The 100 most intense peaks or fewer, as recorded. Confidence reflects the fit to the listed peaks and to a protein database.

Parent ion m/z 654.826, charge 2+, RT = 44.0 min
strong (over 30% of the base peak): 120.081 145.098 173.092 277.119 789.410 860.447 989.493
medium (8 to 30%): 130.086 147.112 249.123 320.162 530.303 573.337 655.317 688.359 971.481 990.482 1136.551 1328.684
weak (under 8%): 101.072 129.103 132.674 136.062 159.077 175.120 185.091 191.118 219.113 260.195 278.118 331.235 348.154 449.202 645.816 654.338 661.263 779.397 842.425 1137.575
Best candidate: TAFEATDNQAIK - 99%
Modifications: none; Calculated mass: 1307.6357 Da; Intensity explained: 85%; Backbone bonds with an ion: 9 of 11; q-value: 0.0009; From protein: Myotrophin (MTPN, P58546); Precursor neutral mass: 1307.637 Da
Peak annotations: 101.072 (Q immonium); 120.081 (F immonium); 129.103 (y1-H2O); 130.086 (y1-NH3); 145.098 (a2); 147.112 (y1); 173.092 (b2); 191.118 (internal AF-CO); 219.113 (internal AF); 249.123 (internal FE-CO); 260.195 (y2); 277.119 (internal FE); 320.162 (b3); 331.235 (y3); 348.154 (internal AFE); 449.202 (b4); 573.337 (y5); 645.816 (precursor-H2O++); 688.359 (y6); 789.410 (y7); 842.425 (y8-H2O); 860.447 (y8); 971.481 (y9-H2O); 989.493 (y9); 1136.551 (y10)

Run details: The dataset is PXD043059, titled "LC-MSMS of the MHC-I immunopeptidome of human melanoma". The material is from Homo sapiens. Conditions of this sample: extract: MHC class I immunoprecipitated peptides. The peptides were measured without protease digestion. MS used: orbitrap.